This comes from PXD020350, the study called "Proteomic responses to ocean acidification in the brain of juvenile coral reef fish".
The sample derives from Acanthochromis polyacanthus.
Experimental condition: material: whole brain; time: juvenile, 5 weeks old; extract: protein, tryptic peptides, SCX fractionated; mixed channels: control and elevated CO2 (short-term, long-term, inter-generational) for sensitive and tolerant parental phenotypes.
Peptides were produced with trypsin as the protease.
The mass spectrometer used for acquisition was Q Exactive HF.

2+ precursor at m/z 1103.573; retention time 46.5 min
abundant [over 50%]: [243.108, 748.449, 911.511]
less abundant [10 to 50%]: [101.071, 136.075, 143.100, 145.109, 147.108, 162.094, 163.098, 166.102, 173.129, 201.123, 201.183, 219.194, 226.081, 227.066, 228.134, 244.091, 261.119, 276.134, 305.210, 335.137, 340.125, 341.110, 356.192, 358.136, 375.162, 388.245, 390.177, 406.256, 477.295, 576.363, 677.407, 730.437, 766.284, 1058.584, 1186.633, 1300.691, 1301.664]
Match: [iTRAQ8plex]-TAVTAYFQNLFASLNQN
Confidence in the match: near certain
Elemental formula: C93[13C]7H152N25[15N]O30; Cleavages seen: 11 of 16; Protein: Apolipoprotein A-I-1-like (A0A3Q1F658); Protein positions: 218-234; Observed mass: 2205.131 Da
Peak labels: [(261.119, "y2 +QN"), (375.162, "y3 +N"), (406.256, "b1 +[iTRAQ8plex]-T"), (477.295, "b2 +A"), (576.363, "b3 +V"), (677.407, "b4 +T"), (748.449, "b5 +A"), (911.511, "b6 +Y"), (1058.584, "b7 +F"), (1186.633, "b8 +Q"), (1300.691, "b9 +N"), (243.108, "y2-18"), (244.091, "y2-17"), (358.136, "y3-17"), (730.437, "b5-18"), (173.129, "internal-VT-28"), (201.123, "internal-VT"), (228.134, "internal-NL"), (276.134, "internal-FQ"), (356.192, "internal-QNL"), (390.177, "internal-FQN"), (101.071, "imm Q"), (136.075, "imm Y"), (305.210, "intact tag")]